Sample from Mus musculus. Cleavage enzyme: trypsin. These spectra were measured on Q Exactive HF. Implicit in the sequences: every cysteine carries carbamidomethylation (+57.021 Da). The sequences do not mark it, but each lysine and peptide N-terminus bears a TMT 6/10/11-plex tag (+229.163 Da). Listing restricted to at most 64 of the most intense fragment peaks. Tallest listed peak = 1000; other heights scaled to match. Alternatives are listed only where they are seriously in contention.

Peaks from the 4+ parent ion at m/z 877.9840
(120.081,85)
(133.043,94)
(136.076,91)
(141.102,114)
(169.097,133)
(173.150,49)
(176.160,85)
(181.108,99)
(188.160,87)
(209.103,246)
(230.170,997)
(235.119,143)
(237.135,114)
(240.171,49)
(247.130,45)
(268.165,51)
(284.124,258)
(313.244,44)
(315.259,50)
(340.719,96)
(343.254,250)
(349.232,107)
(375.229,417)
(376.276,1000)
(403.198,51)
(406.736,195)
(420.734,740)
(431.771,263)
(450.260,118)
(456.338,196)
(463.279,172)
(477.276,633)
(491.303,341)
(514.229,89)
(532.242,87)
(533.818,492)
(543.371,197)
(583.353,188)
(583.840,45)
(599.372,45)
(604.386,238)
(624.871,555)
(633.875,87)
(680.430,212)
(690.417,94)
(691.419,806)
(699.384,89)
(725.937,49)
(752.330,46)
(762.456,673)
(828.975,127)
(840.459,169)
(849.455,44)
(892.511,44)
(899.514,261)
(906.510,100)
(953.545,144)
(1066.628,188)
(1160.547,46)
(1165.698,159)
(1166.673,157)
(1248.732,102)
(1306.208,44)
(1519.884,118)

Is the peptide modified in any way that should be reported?
None.

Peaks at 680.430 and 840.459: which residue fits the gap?
The observed gap, 160.029, agrees with the residue mass of cysteine (C) with carbamidomethylation, 160.031.

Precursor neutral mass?
3507.907 Da, calculated as (m/z − 1.00728) × 4.

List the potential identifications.
LLSHCLLVTLASHHPADFTPAVHASLDK
ID confidence: 99%

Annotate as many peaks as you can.
376.28 -> y1, 230.17 -> intact tag, 691.42 -> y4, 420.73 -> b5++, 762.46 -> y5, 477.28 -> b6++, 624.87 -> b9-H2O++, 533.82 -> b7++, 491.30 -> y2, 899.51 -> y6, 284.12 -> PAD internal, 343.25 -> b1, 209.10 -> HA internal, 604.39 -> y3, 680.43 -> b4, 543.37 -> b3, 456.34 -> b2, 583.35 -> b8++, 1066.63 -> b7, 840.46 -> b5, 1165.70 -> b8, 1166.67 -> y9, 953.55 -> b6, 235.12 -> HP internal, 169.10 -> PA internal, 828.98 -> b13-H2O++, 450.26 -> y6++, 1519.88 -> b12-H2O, 141.10 -> PA-CO internal, 237.14 -> VH internal, 1248.73 -> b9-H2O, 906.51 -> b14++, 181.11 -> HA-CO internal, 340.72 -> b4++, 133.04 -> immonium C(cam), 690.42 -> b10++, 699.38 -> y11-NH3++, 532.24 -> PADFT internal, 633.88 -> b9++, 120.08 -> immonium F, 268.17 -> PAV internal, 315.26 -> a1, 725.94 -> b11++, 583.84 -> y9++, 849.46 -> y14++

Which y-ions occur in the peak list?
y1, y2, y3, y4, y5, y6, y9 and y14.

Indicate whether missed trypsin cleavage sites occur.
The peptide contains none.